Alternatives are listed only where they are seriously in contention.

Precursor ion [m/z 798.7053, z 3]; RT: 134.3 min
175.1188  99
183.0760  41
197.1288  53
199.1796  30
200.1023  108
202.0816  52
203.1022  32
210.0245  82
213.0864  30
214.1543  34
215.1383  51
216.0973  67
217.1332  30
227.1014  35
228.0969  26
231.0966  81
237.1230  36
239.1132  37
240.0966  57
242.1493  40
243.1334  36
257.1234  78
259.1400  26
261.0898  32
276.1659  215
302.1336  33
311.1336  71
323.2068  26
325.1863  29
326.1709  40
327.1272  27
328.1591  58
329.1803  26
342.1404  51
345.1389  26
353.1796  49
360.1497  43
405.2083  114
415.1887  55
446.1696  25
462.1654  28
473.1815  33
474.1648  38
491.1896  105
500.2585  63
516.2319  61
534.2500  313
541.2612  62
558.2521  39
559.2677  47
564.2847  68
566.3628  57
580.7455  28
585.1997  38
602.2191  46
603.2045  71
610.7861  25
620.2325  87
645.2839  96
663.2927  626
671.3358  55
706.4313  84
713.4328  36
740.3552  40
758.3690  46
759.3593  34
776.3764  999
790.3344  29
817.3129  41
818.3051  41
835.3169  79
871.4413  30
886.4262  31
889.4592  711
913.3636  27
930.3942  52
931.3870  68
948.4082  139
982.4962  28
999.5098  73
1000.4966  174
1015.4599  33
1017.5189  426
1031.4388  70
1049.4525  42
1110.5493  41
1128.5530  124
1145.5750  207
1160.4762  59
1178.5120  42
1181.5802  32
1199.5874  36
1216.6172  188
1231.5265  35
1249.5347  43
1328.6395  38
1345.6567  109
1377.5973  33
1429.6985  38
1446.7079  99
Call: SASNMESQLTEAQQLLEEETR [near certain]
Molecular formula: C96H160N28O41S
Monoisotopic mass: 2393.1016 Da
Error: -3.2 ppm
Observed mass: 2393.094 Da
Order not shown by the fragments: S1-N4, S7-Q8
Interpreted peaks: y1 (175.1188) | y2 (276.1659) | y3 (405.2083) | y4 (534.2500) | y5 (663.2927) | y6 (776.3764) | y7 (889.4592) | y8 (1017.5189) | y9 (1145.5750) | y10 (1216.6172) | y11 (1345.6567) | y12 (1446.7079) | b4 (360.1497) | b5 (491.1896) | b6 (620.2325) | b8 (835.3169) | b9 (948.4082) | b10 (1049.4525) | b12 (1249.5347) | b13 (1377.5973) | y2-NH3 (259.1400) | y5-H2O (645.2839) | y6-H2O (758.3690) | y7-H2O (871.4413) | y8-H2O (999.5098) | y8-NH3 (1000.4966) | y8-H2O^2 (500.2585) | y9-NH3 (1128.5530) | y9-H2O^2 (564.2847) | y10-NH3 (1199.5874) | y11-NH3 (1328.6395) | b3-H2O (228.0969) | b4-H2O (342.1404) | b5-H2O (473.1815) | b5-NH3 (474.1648) | b6-H2O (602.2191) | b6-NH3 (603.2045) | b8-H2O (817.3129) | b9-H2O (930.3942) | b9-NH3 (931.3870) | b10-H2O (1031.4388) | b11-H2O (1160.4762) | b12-H2O (1231.5265) | internal LT-H2O (197.1288) | internal AQ (200.1023) | internal SN (202.0816) | internal TE-CO (203.1022) | internal TE-H2O (213.0864) | internal QL-CO (214.1543) | internal LT (215.1383) | internal SQ (216.0973) | internal TE (231.0966) | internal QL (242.1493) | internal LE (243.1334) | internal QQ (257.1234) | internal ME (261.0898) | internal TEA (302.1336) | internal ESQ-H2O (327.1272) | internal AQQ (328.1591) | internal SQL (329.1803) | internal ESQ (345.1389) | internal SNME (462.1654)

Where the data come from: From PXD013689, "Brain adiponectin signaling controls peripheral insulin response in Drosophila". organism=Drosophila melanogaster. Co-immunoprecipitation mass spectrometry was used to find endogenous interactors of the Drosophila adiponectin receptor (AdipoR). Myc-tagged AdipoR was pulled down with anti-Myc beads from larvae that express it ubiquitously. Wild-type larvae and larvae expressing an unrelated Myc-tagged seven-pass membrane protein (Smo-myc) served as negative controls, and co-expression with human adiponectin served as a positive control, each in triplicate. Recorded for this sample: material: whole larvae lysate; extract: anti-Myc immunoprecipitation. The proteins underwent trypsin digestion. For these measurements the instrument was Q Exactive.